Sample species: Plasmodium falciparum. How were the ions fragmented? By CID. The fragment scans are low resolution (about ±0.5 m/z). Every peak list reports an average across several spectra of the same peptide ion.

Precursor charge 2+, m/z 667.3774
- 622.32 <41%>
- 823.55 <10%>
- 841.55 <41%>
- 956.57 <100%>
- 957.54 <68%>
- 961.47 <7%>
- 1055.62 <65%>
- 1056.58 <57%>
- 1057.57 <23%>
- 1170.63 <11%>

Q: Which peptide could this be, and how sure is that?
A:
* [Dimethyl]-HLVDEPQNLIK: almost certain

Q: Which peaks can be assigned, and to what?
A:
b5	622.32
y7-H2O	823.55
y7	841.55
y8	956.57
y8 isotope	957.54
b8	961.47
y9	1055.62
b10-NH3	1170.63

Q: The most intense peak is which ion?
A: The peak at m/z 956.57 is y8: the last 8 residues (DEPQNLIK), charge 1+.

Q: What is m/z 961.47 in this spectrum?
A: The m/z 961.47 peak is b8, meaning the first 8 residues (HLVDEPQN), charge 1+.

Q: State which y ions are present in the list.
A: y7, y8 and y9.

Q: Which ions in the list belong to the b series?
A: b5 and b8.